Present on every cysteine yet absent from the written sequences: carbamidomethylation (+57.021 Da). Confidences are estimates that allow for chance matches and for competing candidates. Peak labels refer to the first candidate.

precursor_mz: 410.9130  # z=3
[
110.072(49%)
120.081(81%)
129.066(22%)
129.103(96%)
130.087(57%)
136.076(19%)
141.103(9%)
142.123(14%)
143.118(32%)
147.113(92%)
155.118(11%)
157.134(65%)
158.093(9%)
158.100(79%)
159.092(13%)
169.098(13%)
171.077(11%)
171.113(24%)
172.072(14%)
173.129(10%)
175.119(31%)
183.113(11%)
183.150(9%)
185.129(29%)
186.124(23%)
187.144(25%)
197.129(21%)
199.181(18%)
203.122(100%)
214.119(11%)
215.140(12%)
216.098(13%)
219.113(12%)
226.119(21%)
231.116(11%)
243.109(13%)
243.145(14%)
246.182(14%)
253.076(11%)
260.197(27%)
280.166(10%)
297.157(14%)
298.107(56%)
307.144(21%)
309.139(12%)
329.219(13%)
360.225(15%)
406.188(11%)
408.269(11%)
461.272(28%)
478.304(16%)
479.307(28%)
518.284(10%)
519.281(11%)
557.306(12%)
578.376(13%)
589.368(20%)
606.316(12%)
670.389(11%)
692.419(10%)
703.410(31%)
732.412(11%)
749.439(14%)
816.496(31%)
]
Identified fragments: 147.113 -> y1 +K | 246.182 -> y2 +V | 360.225 -> y3 +N | 461.272 -> y4 +T | 589.368 -> y5 +K | 703.410 -> y6 +N | 816.496 -> y7 +L | 231.116 -> b2 +MV | 129.103 -> y1-18 | 130.087 -> y1-17 | 203.122 -> a2
Putative IDs:
- MVALLNKTNVK: very high, 99%
Modified residues: none
Elemental formula: C54H99N15O15S
Calculated monoisotopic mass: 1229.7166 Da
Mass error: +0.5 ppm
Backbone bonds with an ion: 8 of 10
Source protein: Catenin beta-1 (Ctnnb1, Q02248)
Residues: 282-292
Species: Mus musculus
Residues the ladder does not order: M1-V2, A3-L4

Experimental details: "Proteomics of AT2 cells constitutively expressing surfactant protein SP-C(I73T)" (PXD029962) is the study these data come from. This sample is of Mus musculus origin. The sample: strain: C57BL/6J; material: isolated lung alveolar type 2 cells; genotype: Sftpc I73T knock-in (I73T/CreERT). Digestion: trypsin. Mass spectrometer: Q Exactive HF. Fragmentation method: HCD.